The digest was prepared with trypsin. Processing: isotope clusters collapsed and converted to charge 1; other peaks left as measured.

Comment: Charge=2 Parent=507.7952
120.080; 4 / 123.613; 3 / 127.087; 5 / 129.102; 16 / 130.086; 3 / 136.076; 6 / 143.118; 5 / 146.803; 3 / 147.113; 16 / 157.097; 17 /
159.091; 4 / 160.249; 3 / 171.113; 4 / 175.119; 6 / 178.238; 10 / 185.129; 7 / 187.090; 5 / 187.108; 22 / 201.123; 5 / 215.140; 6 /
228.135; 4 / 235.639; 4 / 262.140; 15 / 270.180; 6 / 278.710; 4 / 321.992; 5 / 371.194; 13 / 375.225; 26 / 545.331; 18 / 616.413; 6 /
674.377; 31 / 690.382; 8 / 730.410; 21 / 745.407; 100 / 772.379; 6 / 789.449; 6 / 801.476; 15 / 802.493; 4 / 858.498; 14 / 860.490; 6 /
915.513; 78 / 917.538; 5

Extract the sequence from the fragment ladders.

Neutral mass 1013.576 Da (precursor m/z 507.7952, 2+).

y series, read from the C-terminus, beginning at water plus a proton (19.018):
y1 147.113: +128.095 = K
y2 262.140: +115.027 = D
y3 375.225: +113.085 = L/I
y5 545.331: +170.106 = a gap, perhaps A + V, or G + L/I
y6 674.377: +129.046 = E
y7 745.407: +71.030 = A
y8 858.498: +113.091 = L/I
y9 915.513: +57.015 = G
Step from the final y ion to the whole peptide (MH+): 99.07 = V

b ions: N-terminus first, starting mass one proton (1.007):
b(n) 157.097: +156.090 = a gap, perhaps R, or G + V
b(n) 270.180: +113.083 = L/I

Putting the steps together: VGLAE[170.106 Da]LDK. This is not a full sequence. I and L are not distinguished.

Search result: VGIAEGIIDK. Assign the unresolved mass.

Gap 170.106 -> GI (170.106)
Whole peptide: calculated 1013.576 Da, measured 1013.576.

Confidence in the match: confident, 99%
Fragment annotation:
| m/z | ion |
|---|---|
| 129.102 | a2 |
| 130.086 | y1-NH3 |
| 143.118 | int(GI-CO) |
| 147.113 | y1 |
| 157.097 | b2 |
| 171.113 | int(GI) |
| 185.129 | int(IA) |
| 262.140 | y2 |
| 270.180 | b3 |
| 371.194 | int(GIAE) |
| 375.225 | y3 |
| 545.331 | y5 |
| 674.377 | y6 |
| 745.407 | y7 |
| 858.498 | y8 |
| 915.513 | y9 |